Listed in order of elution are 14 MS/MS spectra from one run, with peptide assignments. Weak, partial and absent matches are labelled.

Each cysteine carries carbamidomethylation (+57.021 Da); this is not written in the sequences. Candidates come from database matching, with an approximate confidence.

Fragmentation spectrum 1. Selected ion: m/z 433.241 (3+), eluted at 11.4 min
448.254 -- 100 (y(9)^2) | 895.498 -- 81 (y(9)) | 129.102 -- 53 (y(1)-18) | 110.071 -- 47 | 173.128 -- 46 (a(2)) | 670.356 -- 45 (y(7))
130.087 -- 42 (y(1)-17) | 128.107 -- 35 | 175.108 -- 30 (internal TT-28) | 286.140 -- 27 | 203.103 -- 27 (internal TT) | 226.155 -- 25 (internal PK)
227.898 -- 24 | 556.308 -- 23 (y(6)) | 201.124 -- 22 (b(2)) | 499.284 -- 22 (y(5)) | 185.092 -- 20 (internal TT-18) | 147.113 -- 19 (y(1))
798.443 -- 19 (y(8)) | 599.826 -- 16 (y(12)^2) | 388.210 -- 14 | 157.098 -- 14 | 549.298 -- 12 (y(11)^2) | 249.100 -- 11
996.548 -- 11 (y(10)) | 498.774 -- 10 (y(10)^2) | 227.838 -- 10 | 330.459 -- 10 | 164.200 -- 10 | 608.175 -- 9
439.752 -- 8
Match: VTTTPKNGPGPTK, firm
Formula: C56H96N16O19
Monoisotopic mass: 1296.7038 Da
Share of listed intensity explained: 74%
Bond coverage: 9 of 12
Order not shown by the fragments: P9-T12

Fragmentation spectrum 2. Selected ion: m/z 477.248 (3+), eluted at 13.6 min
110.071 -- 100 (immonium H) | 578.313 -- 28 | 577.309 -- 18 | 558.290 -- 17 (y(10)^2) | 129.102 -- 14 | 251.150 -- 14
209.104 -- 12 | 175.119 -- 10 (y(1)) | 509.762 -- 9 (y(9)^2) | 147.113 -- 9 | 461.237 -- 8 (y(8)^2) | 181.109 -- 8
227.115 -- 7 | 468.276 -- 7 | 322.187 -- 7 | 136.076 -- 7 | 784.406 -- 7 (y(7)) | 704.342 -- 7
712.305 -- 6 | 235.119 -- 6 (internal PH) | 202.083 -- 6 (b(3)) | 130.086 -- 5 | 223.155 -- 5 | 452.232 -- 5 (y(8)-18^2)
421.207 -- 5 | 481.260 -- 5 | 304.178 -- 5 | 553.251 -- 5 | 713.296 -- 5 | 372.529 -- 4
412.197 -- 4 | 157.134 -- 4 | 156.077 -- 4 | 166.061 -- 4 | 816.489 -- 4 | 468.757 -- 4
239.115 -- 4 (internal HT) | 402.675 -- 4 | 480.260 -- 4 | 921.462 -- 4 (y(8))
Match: GGSLPPHTQVHGSR, good
Formula: C60H96N22O19
Monoisotopic mass: 1428.7222 Da
Share of listed intensity explained: 45%
Bond coverage: 6 of 13
Order not shown by the fragments: G1-S3, T8-S13

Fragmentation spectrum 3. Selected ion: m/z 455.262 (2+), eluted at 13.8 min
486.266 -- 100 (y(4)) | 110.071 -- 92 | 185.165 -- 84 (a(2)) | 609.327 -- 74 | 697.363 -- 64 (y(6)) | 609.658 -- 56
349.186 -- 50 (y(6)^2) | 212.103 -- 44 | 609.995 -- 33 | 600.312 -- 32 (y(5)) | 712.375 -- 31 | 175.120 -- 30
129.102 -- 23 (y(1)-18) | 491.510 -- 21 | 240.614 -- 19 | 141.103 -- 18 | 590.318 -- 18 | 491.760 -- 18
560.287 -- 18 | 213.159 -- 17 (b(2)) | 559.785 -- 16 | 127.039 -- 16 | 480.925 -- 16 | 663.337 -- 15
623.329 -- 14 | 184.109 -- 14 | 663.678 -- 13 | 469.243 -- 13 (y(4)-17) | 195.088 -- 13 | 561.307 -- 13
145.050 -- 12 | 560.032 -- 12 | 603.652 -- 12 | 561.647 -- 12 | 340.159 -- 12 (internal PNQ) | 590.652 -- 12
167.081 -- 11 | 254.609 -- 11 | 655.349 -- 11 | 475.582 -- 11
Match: LVPNPNQK, good
Formula: C40H68N12O12
Monoisotopic mass: 908.5080 Da
Share of listed intensity explained: 36%
Bond coverage: 3 of 7
Order not shown by the fragments: L1-V2, P5-K8

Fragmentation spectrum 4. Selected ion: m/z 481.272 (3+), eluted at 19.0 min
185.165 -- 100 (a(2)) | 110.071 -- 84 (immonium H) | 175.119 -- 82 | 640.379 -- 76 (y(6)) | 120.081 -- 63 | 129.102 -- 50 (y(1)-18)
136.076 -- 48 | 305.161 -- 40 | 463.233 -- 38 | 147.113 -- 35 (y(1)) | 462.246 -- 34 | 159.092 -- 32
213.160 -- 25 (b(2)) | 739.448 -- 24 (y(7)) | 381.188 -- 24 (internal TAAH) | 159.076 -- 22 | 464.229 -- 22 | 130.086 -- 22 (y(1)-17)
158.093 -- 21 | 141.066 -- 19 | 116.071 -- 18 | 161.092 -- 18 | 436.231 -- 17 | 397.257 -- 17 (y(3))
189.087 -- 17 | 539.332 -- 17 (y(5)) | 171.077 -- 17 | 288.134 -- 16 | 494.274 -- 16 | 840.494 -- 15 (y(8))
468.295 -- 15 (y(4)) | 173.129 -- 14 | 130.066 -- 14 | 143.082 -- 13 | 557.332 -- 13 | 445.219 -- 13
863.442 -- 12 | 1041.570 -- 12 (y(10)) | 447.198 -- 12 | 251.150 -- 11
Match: LVSTSNTVTAAHIK, firm
Formula: C62H108N18O21
Monoisotopic mass: 1440.7936 Da
Share of listed intensity explained: 44%
Bond coverage: 9 of 13
Order not shown by the fragments: L1-V2, S3-T4, S5-N6, H12-I13

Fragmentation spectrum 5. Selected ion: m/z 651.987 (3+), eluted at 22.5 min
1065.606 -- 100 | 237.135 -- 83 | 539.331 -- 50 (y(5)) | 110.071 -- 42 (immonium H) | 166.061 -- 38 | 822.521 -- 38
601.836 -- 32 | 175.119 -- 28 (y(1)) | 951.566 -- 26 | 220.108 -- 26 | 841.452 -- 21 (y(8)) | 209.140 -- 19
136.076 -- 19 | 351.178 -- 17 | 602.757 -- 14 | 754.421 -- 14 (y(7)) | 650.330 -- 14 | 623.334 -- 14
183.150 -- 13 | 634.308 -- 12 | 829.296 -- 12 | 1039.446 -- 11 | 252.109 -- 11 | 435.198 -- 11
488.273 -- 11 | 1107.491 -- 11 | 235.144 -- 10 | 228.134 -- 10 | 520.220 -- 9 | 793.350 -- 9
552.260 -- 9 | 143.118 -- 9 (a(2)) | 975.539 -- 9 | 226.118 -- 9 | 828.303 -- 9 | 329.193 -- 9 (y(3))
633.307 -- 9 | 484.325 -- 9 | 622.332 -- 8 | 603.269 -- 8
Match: VASVHVDCSSASSQPLGPR, good
Formula: C80H132N26O29S
Monoisotopic mass: 1952.9374 Da
Share of listed intensity explained: 21%
Bond coverage: 5 of 18
Order not shown by the fragments: V1-A11, S13-Q14, P15-L16, G17-P18

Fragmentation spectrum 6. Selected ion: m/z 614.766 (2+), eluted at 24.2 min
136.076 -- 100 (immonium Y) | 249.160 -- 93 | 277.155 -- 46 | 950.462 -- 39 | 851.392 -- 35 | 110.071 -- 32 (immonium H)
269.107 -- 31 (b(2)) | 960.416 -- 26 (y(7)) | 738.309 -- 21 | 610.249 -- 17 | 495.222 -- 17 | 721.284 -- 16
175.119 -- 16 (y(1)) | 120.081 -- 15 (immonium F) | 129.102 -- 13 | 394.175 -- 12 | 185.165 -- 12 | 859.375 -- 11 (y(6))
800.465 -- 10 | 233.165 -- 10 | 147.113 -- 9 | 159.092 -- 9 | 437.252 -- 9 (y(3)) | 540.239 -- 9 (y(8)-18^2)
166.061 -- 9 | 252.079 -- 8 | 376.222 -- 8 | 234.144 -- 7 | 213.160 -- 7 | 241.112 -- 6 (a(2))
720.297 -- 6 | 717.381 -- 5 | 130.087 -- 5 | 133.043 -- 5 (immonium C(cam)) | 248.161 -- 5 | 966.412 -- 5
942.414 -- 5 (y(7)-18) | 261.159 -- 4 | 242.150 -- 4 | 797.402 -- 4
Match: MHTCFDVYR, firm
Formula: C53H77N15O15S2
Monoisotopic mass: 1227.5165 Da
Share of listed intensity explained: 38%
Bond coverage: 4 of 8
Order not shown by the fragments: M1-H2, C4-D6, V7-Y8

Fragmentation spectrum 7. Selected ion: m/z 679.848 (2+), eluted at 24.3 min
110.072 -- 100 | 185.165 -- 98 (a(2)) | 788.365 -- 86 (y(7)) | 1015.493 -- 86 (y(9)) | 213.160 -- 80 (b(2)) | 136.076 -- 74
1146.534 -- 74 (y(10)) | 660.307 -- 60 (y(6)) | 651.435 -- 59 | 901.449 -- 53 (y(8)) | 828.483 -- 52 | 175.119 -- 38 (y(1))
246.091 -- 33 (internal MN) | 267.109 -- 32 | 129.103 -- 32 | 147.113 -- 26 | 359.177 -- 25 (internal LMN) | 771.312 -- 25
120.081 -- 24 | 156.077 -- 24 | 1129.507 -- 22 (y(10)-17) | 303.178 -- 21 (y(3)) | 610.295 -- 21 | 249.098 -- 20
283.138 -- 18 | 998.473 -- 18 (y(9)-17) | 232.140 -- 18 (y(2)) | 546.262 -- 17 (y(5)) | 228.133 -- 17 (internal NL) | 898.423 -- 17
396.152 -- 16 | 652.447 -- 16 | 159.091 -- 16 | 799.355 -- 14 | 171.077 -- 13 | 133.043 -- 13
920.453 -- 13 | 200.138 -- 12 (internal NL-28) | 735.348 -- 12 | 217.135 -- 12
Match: VLMNLQNNEAGR, firm
Formula: C55H95N19O19S
Monoisotopic mass: 1357.6772 Da
Share of listed intensity explained: 54%
Bond coverage: 9 of 11
Order not shown by the fragments: V1-L2, N8-E9

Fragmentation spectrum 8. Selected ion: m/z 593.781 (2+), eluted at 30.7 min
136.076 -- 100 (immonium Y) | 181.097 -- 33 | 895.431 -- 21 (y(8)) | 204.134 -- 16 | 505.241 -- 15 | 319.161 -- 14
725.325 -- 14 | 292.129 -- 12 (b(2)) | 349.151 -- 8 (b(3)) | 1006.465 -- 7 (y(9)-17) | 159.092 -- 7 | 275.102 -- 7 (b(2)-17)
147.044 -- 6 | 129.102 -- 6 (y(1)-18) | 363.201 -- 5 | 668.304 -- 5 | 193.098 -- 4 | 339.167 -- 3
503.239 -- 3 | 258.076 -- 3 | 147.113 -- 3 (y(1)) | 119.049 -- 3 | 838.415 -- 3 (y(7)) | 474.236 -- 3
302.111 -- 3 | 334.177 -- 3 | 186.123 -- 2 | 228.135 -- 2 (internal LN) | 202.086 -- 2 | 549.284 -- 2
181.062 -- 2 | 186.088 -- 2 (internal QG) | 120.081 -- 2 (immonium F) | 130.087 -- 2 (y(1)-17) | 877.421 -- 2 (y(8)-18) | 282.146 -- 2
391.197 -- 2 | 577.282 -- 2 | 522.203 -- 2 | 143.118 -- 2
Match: YQGEFGLNMK, good
Formula: C53H79N13O16S
Monoisotopic mass: 1185.5488 Da
Share of listed intensity explained: 53%
Bond coverage: 3 of 9
Order not shown by the fragments: Y1-Q2, E4-M9

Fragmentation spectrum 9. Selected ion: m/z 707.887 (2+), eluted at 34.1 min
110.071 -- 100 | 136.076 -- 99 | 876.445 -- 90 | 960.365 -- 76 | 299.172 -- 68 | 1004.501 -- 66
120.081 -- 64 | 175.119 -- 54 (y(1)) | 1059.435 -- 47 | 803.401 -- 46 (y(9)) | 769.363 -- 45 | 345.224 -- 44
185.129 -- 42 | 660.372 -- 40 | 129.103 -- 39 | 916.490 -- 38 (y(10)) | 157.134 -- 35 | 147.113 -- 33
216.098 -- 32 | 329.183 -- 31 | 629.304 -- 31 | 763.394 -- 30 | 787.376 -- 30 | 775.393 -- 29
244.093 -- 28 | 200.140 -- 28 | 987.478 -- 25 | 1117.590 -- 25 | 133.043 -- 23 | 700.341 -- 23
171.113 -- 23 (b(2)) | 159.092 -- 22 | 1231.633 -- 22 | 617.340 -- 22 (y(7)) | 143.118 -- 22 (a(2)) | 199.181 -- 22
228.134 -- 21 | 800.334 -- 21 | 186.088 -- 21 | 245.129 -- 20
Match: AVSQLIADAGIGGSR, good
Formula: C59H103N19O21
Monoisotopic mass: 1413.7576 Da
Share of listed intensity explained: 13%
Bond coverage: 5 of 14
Order not shown by the fragments: A1-V2, S3-L5, A7-D8, A9-S14
Apparently also in the isolation window: IANLQTDLSDGLR [z=2] - b(2) 185.129, b(3) 299.172, y(3) 345.224, y(6) 660.372, y(7) 775.393, y(8) 876.445, y(9) 1004.501, y(10) 1117.590, y(11) 1231.633

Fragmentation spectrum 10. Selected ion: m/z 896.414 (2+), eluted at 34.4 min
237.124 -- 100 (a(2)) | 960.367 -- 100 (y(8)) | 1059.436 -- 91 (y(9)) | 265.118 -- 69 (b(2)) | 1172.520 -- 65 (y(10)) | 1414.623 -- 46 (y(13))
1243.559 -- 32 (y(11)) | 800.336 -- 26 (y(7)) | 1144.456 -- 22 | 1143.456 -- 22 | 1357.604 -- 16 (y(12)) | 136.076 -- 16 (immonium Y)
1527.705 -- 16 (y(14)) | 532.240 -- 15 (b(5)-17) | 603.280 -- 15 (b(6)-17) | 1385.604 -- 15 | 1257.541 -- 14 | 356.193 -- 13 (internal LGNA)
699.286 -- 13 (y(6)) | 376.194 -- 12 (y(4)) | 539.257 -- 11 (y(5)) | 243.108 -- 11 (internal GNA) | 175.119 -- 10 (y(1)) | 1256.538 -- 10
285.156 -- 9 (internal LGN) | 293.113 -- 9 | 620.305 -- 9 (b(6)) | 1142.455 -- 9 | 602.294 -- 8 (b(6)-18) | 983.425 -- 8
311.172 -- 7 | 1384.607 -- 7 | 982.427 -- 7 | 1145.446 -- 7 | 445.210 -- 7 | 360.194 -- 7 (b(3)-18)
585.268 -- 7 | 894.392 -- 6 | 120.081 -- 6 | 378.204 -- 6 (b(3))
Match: TYLGNALVCTCYGGSR, firm
Formula: C75H118N22O25S2
Monoisotopic mass: 1790.8080 Da
Share of listed intensity explained: 81%
Bond coverage: 12 of 15
Order not shown by the fragments: T1-Y2, G13-S15

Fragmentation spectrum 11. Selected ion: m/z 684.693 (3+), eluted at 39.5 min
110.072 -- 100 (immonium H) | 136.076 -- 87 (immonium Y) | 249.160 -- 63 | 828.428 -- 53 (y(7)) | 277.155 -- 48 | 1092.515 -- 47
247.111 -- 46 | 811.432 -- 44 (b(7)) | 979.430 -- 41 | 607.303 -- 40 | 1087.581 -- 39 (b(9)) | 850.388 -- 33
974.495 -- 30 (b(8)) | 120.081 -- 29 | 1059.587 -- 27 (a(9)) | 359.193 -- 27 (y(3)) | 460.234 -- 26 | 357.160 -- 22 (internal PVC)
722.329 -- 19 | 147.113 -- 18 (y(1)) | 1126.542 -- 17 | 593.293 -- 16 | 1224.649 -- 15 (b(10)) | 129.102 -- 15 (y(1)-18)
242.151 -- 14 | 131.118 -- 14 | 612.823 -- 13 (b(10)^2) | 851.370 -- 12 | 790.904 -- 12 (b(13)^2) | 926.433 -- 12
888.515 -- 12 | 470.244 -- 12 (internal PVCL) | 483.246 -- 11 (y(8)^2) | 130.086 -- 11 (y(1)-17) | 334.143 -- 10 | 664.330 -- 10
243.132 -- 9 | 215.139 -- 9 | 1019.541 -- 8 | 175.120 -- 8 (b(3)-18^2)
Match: RPIELSDYIHPVCLPDK, good
Formula: C92H146N24O27S
Monoisotopic mass: 2051.0510 Da
Share of listed intensity explained: 50%
Bond coverage: 7 of 16
Order not shown by the fragments: R1-D7, P11-C13, P15-D16
Apparently also in the isolation window: YLLEQDFPGMR [z=2] - b(2) 277.155, y(4) 460.234, y(5) 607.303, y(6) 722.329, y(7) 850.388, y(8) 979.430, y(9) 1092.515

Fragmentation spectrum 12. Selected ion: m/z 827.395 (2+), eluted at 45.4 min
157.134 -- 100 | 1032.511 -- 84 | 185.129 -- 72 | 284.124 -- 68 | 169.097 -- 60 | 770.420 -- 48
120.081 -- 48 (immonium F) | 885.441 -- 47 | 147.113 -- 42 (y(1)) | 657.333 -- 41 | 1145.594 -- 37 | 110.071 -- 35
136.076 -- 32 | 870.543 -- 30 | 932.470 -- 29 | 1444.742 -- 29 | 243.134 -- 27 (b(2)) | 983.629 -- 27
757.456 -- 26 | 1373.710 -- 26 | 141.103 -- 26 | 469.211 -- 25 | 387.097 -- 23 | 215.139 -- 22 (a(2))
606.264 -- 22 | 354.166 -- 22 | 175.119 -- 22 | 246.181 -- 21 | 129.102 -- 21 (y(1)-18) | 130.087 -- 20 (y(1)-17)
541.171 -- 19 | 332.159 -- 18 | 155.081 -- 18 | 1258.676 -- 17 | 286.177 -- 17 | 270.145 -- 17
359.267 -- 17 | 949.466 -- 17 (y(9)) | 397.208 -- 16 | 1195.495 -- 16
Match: IEFEWNTGTNVDTK, tentative

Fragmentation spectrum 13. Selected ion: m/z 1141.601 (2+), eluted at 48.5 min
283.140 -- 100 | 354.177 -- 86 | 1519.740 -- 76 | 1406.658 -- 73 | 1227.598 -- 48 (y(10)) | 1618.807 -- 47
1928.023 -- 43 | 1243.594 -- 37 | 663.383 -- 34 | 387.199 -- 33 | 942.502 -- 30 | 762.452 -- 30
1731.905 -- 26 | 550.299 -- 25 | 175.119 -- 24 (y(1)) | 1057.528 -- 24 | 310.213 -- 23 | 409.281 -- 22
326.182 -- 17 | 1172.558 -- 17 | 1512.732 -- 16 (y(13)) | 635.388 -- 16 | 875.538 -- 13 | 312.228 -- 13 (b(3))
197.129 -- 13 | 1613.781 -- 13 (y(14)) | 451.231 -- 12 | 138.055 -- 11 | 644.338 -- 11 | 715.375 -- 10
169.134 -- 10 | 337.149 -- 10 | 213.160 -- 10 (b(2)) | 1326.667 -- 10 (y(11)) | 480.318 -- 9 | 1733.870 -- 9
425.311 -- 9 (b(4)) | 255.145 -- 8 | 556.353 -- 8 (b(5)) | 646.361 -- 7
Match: IVVLMLTGEVPEQQLEEAQR, good
Formula: C99H168N26O33S
Monoisotopic mass: 2281.1988 Da
Share of listed intensity explained: 15%
Bond coverage: 9 of 19
Order not shown by the fragments: I1-V2, G8-E9, P11-Q19

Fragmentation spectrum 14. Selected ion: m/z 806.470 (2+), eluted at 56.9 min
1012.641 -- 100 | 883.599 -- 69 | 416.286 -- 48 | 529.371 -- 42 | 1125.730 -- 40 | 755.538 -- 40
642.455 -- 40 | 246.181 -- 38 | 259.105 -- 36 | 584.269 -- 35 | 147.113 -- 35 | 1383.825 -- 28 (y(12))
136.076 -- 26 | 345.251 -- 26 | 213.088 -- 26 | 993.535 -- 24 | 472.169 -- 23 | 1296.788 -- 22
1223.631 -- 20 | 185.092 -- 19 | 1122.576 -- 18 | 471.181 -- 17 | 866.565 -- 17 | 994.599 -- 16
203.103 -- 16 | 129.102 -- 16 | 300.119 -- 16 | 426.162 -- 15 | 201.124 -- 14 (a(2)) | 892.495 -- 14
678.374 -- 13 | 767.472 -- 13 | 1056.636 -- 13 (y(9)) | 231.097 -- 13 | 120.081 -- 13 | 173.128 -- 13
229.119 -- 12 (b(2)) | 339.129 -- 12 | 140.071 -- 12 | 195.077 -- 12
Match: EVEVVEIIQATIIR, tentative
Apparently also in the isolation window: ETSGNLEQLLLAVVK [z=2] - y(1) 147.113, b(2) 231.097, y(2) 246.181, y(3) 345.251, y(4) 416.286, y(5) 529.371, y(6) 642.455, y(7) 755.538, y(8) 883.599, y(9) 1012.641, y(10) 1125.730, y(12) 1296.788

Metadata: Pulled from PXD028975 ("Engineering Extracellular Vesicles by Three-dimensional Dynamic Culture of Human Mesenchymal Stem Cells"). Sample source (organism): Homo sapiens. EVs isolated from conditioned medium by PEG precipitation and ultracentrifugation; proteins digested on S-trap micro columns, peptides split into 5 high-pH reversed-phase fractions, analysed by LC-MS/MS on Q Exactive HF. Conditions of this sample: strain: primary bone marrow mesenchymal stem cells; material: extracellular vesicles from conditioned medium; treatment: 3D dynamic aggregate culture; medium: alpha-MEM with 10% EV-depleted fetal bovine serum; extract: PEG precipitation, S-trap digest, high pH reversed-phase fractionation. Proteolysis was carried out with trypsin. The experiment used Q Exactive HF as its mass spectrometer.